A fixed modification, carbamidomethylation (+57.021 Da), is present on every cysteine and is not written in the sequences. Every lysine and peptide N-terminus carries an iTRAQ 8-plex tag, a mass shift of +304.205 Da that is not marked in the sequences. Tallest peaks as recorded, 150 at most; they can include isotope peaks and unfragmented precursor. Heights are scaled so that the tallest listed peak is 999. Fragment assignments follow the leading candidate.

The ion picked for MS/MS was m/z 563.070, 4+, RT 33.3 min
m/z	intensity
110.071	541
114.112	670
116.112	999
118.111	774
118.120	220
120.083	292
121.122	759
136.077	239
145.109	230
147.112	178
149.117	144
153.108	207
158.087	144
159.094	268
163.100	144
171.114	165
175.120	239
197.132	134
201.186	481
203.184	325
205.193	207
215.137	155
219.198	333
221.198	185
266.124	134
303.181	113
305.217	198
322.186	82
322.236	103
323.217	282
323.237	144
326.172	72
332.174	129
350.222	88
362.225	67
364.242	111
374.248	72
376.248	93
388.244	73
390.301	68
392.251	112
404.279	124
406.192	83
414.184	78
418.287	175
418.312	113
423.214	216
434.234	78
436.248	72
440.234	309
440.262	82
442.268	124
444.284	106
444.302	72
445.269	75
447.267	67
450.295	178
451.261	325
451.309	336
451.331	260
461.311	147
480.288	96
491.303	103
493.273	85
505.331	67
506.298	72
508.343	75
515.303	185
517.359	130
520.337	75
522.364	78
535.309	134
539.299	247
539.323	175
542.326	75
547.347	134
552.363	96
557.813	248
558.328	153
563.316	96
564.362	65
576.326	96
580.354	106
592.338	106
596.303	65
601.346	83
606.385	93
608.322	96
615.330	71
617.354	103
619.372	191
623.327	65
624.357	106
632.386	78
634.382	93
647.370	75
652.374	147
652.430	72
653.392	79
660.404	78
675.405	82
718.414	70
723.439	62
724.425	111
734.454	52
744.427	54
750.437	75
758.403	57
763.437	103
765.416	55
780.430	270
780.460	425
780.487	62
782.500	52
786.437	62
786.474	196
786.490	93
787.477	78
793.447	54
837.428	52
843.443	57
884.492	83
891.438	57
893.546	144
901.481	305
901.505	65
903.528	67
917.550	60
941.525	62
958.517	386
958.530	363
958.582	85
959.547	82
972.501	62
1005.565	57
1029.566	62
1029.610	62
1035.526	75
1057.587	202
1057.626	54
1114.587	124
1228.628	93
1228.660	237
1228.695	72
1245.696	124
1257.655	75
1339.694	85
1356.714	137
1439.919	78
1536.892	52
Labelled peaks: y1 175.120; y2 303.181; y3 440.234; y4 539.299; y6 723.439; y7 780.460; y8 893.546; y8^2 447.267; b1 461.311; b4 786.474; b5 901.505; b5^2 451.261; b6 958.530; b7 1057.587; b8^2 557.813; b9 1228.660; b10 1356.714; y3-NH3 423.214; y7-NH3 763.437; y16-H2O^2 837.428; b5-NH3 884.492; b10-NH3 1339.694; b17-NH3^2 1029.566; int PLD 326.172; int LVH 350.222; immonium H 110.071; reporter ion 114.112; reporter ion 116.112; reporter ion 118.111; reporter ion 118.120; reporter ion 121.122; b4 13C 787.477
Best match: RPLDDGVGNQLGALVHQR
Est. probability: 0.90
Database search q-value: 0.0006; Protein: K Homology domain-containing protein (FUBP3, A0ABI8APQ5); Taxon: Felis catus; Measured neutral mass: 2248.251 Da; Order taken from the database: P2-D4, A13-L14

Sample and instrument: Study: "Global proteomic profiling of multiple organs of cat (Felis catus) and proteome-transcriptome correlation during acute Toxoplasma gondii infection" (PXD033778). Origin (species): Felis catus. Recorded for this sample: time: 7 days post-infection. The sample was digested using trypsin. Acquisition instrument: TripleTOF 5600.